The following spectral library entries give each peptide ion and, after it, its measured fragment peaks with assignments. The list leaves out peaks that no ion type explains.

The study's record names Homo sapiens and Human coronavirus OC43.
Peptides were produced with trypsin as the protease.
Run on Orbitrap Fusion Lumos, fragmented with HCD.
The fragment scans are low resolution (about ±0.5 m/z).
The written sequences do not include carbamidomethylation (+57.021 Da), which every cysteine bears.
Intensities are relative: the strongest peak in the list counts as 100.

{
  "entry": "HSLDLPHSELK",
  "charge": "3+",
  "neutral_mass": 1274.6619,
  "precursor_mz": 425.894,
  "peaks": [[453.1,100.0,"b4"],[435.3,90.2,"b8-18^2 or b4-18"],[129.1,88.4,"y1-18"],[355.7,85.6,"y6^2"],[499.9,76.4,"b9-18^2"],[566.3,74.0,"b5"],[508.9,68.3,"b9^2"],[565.2,67.2,"b10^2"],[225.1,62.5,"b2"],[147.1,62.3,"y1"],[476.3,62.0,"y4"],[400.9,61.6,"b7^2"],[613.2,58.6,"y5"],[260.2,54.1,"y2"],[444.4,37.3,"b8^2"],[420.0,34.6,"precursor-18^3"],[307.3,28.4,"y5^2"],[454.2,23.8,"b4 13C"],[567.3,20.4,"b5 13C"],[412.4,20.0,"y7^2"]]
}
How sure: 0.99

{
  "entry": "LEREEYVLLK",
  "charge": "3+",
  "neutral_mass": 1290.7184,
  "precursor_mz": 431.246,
  "peaks": [[589.5,100.0,"y9^2"],[260.1,80.3,"y2"],[129.1,80.0,"y1-18"],[635.2,65.5,"y5"],[893.4,49.0,"y7"],[136.1,47.8,"Imm-Y"],[147.0,44.5,"y1"],[243.1,44.5,"b2"],[460.3,28.0,"b7^2"],[373.2,26.2,"y3"],[636.2,22.3,"y5 13C"]]
}
How sure: 0.99

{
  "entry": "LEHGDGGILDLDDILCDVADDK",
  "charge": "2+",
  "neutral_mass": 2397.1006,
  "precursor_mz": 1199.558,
  "peaks": [[1078.7,100.0,"y20^2"],[779.3,94.0,"b8"],[448.1,89.0,"y4"],[262.2,84.6,"y2"],[935.4,78.7,"y8"],[822.2,66.3,"y7"],[380.2,58.0,"b3"],[547.1,52.1,"y5"],[1191.5,49.6,"precursor-17^2"],[666.2,48.8,"b7"],[552.2,48.6,"b5"],[1007.4,48.4,"b10"],[892.3,46.5,"b9"],[780.2,45.0,"b8 13C"],[377.2,42.8,"y3"],[662.1,42.5,"y6"],[823.2,38.4,"y7 13C"],[1163.4,37.9,"y10"],[1391.6,35.9,"y12"],[1048.4,35.6,"y9"],[1619.7,32.3,"y14"],[936.4,32.2,"y8 13C"],[1506.7,27.5,"y13"],[667.3,27.2,"b7 13C"],[1049.5,26.5,"y9 13C"],[1350.5,24.1,"b13"],[437.3,23.2,"b4"],[1120.5,22.6,"b11"],[1463.7,22.2,"b14"],[449.1,22.1,"y4 13C"],[553.2,21.8,"b5 13C"],[751.2,21.2,"a8"],[1576.8,20.2,"b15"]]
}
How sure: 0.99